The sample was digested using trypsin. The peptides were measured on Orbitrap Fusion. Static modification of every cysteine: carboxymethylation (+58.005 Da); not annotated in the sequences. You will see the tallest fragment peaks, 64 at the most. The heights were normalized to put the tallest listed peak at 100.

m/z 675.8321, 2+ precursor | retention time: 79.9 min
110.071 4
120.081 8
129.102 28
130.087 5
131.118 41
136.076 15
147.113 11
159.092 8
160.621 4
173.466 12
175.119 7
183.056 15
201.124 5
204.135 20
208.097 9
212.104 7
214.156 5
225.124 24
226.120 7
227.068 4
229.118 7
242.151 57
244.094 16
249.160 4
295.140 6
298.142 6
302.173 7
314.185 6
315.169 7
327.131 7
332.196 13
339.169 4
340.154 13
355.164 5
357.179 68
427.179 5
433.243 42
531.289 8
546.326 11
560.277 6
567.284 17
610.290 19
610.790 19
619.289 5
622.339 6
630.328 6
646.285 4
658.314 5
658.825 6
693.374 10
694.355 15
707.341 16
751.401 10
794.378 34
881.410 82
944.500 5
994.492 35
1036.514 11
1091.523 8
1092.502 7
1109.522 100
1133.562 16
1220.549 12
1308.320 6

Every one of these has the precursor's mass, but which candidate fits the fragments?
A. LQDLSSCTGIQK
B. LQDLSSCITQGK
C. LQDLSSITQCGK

Choose B, LQDLSSCITQGK. b and y ions matched in the spectrum: 10 for A, 13 for B and 10 for C.

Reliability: 99%
Annotation: 1109.522 [y_10], 881.410 [y_8], 357.179 [b_3], 242.151 [b_2], 433.243 [y_4], 994.492 [y_9], 794.378 [y_7], 129.102 [y_1-H2O], 225.124 [b_2-NH3], 204.135 [y_2], 610.790 [y_11-H2O^2 iso1], 610.290 [y_11-H2O^2], 707.341 [y_6], 244.094 [int(QD)], 340.154 [b_3-NH3], 332.196 [y_3], 1220.549 [y_11-NH3], 147.113 [y_1], 546.326 [y_5], 1091.523 [y_10-H2O], 315.169 [y_3-NH3], 1092.502 [y_10-NH3], 229.118 [int(DL)], 314.185 [y_3-H2O], 619.289 [y_11^2], 201.124 [int(LS)], 130.087 [y_1-NH3], 214.156 [a_2], 339.169 [b_3-H2O]